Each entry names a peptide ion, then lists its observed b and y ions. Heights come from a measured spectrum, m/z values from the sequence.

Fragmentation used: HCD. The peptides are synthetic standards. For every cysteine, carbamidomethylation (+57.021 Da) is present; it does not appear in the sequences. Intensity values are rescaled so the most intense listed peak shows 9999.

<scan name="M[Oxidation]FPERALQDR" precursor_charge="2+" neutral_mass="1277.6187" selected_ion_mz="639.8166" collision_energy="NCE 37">
<masses>175.119 290.146 295.111 379.717 418.204 492.765 531.289 566.299 602.326 1104.514</masses>
<heights>9999 600 400 1899 400 3601 800 2400 2199 900</heights>
<label>"y1" "y2" "b2" "y6++" "y3" "y8++" "y4" "y9++" "y5" "b9"</label>
</scan>

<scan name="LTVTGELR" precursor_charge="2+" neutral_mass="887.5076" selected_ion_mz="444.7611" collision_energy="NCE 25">
<masses>175.119 215.139 288.161 288.203 314.207 337.695 388.219 415.255 417.246 474.267 575.315 674.383 775.431</masses>
<heights>200 4399 100 800 100 900 200 300 200 3200 7900 9999 2800</heights>
<label>"y1" "b2" "y5++" "y2" "b3" "y6++" "y7++" "b4" "y3" "y4" "y5" "y6" "y7"</label>
</scan>

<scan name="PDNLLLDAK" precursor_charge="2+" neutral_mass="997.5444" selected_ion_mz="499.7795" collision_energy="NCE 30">
<masses>147.113 213.087 218.150 327.130 333.177 440.214 446.261 553.298 559.345 666.382 672.429 781.409 786.472 852.446 901.499</masses>
<heights>2900 4799 9501 5400 3300 3401 4199 1999 5097 500 2300 1999 6298 200 9999</heights>
<label>"y1" "b2" "y2" "b3" "y3" "b4" "y4" "b5" "y5" "b6" "y6" "b7" "y7" "b8" "y8"</label>
</scan>

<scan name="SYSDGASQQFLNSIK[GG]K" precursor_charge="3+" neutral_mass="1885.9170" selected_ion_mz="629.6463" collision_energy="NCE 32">
<masses>147.113 251.103 338.135 389.251 502.335 589.367 653.859 703.410 717.889 775.402 816.494 818.918 900.450 963.562 1091.621 1219.679 1306.711</masses>
<heights>1200 3000 500 3999 1100 2500 300 4899 600 300 3601 1000 9999 3701 1700 500 800</heights>
<label>"y1" "b2" "b3" "y2" "y3" "y4" "y10++" "y5" "y12++" "y13++" "y6" "y14++" "y15++" "y7" "y8" "y9" "y10"</label>
</scan>

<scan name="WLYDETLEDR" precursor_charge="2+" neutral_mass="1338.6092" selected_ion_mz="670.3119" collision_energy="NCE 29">
<masses>175.119 290.146 300.171 419.188 463.234 532.273 633.320 762.363 877.390 1040.453 1153.537</masses>
<heights>900 700 1999 500 100 700 1600 1800 3000 9999 1899</heights>
<label>"y1" "y2" "b2" "y3" "b3" "y4" "y5" "y6" "y7" "y8" "y9"</label>
</scan>

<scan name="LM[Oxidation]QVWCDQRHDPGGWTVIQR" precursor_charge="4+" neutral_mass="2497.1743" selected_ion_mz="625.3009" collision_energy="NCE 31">
<masses>175.119 208.634 258.169 261.127 303.178 389.185 416.262 488.254 495.884 507.280 515.330 517.271 547.242 564.793 566.249 616.378 617.279 670.983 674.333 704.006 743.322 746.692 775.403 795.704 802.457 820.359 832.916 848.870 859.478 912.932 916.500 941.909 1005.971 1013.553 1055.505 1485.636</masses>
<heights>2099 200 200 3401 2600 1800 9301 1000 500 2800 8100 200 200 200 200 9999 400 1000 500 400 1600 1400 1500 1000 1200 400 300 1700 1700 1800 1300 600 2099 5200 600 200</heights>
<label>"y1" "y3++" "y4++" "b2" "y2" "b3" "y3" "b4" "b11+++" "y9++" "y4" "y13+++" "b13+++" "y10++" "b14+++" "y5" "b9++" "y16+++" "b5" "y17+++" "b11++" "y18+++" "y13++" "y19+++" "y6" "b13++" "y14++" "b14++" "y7" "y15++" "y8" "b15++" "y16++" "y9" "y17++" "b11"</label>
</scan>

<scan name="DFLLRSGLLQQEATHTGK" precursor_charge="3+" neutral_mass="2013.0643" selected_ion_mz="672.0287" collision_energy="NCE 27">
<masses>147.113 204.134 263.103 305.182 376.187 436.217 442.241 451.758 500.246 508.300 543.289 556.788 572.330 614.326 636.359 645.372 700.880 743.368 763.408 789.425 819.950 871.427 876.492 902.509 905.976 999.485 1015.594 1143.652</masses>
<heights>526 1053 4736 2106 2106 1053 1578 1053 2106 1578 2632 1578 1578 5263 1578 1578 1053 6313 1578 1578 3684 6840 5263 9999 526 2632 8422 3156</heights>
<label>"y1" "y2" "b2" "y3" "b3" "y8++" "y4" "b8++" "y9++" "b9++" "y5" "y10++" "b10++" "y6" "b11++" "b5" "b12++" "y7" "y14++" "b7" "y15++" "y8" "y16++" "b8" "b16++" "y9" "b9" "b10"</label>
</scan>

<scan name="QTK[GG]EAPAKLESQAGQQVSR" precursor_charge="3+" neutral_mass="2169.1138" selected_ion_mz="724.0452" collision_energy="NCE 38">
<masses>175.119 230.114 262.151 361.219 472.251 489.278 617.337 665.857 674.358 745.395 749.902 777.400 785.421 841.429 873.454 960.486 1089.528 1202.612 1330.707 1401.745 1498.797</masses>
<heights>2099 500 1800 1200 1500 1600 1100 1000 8197 8398 1800 500 900 600 3200 9999 9398 6899 1100 800 600</heights>
<label>"y1" "b2" "y2" "y3" "b3" "y4" "y5" "y12++" "y6" "y7" "y14++" "b14++" "y15++" "b15++" "y8" "y9" "y10" "y11" "y12" "y13" "y14"</label>
</scan>

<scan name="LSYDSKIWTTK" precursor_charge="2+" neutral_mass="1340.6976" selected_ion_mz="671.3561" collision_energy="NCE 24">
<masses>147.113 201.123 248.160 349.208 479.214 489.766 535.287 566.246 571.298 614.814 648.372 694.341 776.466 807.425 863.499 978.525 993.504 1094.552 1141.589 1195.599 1228.621</masses>
<heights>1999 2600 1800 1600 1600 700 2400 600 9999 9301 1899 900 1200 1999 3200 3401 1100 1300 4399 1200 1600</heights>
<label>"y1" "b2" "y2" "y3" "b4" "y8++" "y4" "b5" "y9++" "y10++" "y5" "b6" "y6" "b7" "y7" "y8" "b8" "b9" "y9" "b10" "y10"</label>
</scan>

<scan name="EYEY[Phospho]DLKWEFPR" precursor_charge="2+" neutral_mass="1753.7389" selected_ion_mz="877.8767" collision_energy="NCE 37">
<masses>175.119 272.172 293.113 419.240 422.156 431.732 488.274 545.788 548.283 665.185 667.302 731.824 734.362 780.212 813.355 862.457 975.541 1090.568 1333.598 1462.640</masses>
<heights>1800 3501 1500 4299 300 400 100 200 3999 100 700 200 9999 400 200 5400 3300 2600 1200 400</heights>
<label>"y1" "y2" "b2" "y3" "b3" "y6++" "y7++" "y8++" "y4" "b4" "y9++" "y10++" "y5" "b5" "y11++" "y6" "y7" "y8" "y9" "y10"</label>
</scan>